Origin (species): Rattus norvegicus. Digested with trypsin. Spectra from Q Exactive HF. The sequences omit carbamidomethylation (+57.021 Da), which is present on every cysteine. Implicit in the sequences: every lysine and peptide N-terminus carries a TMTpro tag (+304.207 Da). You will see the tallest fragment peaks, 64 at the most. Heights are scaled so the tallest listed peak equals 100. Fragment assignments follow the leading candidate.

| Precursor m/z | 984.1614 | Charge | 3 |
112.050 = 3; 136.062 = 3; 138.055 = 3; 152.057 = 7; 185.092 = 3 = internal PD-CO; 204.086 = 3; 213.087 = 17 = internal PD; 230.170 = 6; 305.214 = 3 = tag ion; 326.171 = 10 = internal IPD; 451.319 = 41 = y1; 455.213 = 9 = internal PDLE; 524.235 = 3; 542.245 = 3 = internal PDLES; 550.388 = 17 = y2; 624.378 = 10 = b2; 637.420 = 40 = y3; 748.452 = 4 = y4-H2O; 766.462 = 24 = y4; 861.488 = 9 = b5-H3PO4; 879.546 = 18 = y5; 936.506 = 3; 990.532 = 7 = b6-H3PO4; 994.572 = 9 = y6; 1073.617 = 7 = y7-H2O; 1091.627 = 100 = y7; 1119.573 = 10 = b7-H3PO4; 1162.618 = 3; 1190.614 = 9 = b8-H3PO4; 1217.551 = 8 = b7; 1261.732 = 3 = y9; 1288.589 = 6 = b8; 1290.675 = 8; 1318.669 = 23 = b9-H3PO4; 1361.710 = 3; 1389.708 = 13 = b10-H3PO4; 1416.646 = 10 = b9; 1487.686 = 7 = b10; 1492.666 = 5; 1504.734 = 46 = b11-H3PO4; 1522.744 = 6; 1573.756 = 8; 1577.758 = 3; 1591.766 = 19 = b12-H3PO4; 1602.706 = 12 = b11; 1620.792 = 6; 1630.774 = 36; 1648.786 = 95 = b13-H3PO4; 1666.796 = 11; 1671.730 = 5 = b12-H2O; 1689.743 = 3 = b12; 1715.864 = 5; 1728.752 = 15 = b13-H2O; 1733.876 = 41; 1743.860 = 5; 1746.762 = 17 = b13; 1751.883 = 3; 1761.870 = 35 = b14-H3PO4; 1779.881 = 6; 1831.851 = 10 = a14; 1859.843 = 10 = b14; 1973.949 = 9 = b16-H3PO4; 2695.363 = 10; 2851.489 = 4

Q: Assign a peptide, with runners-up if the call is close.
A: YRPAS(+79.97)EEAQADSGIPDLESVK [high]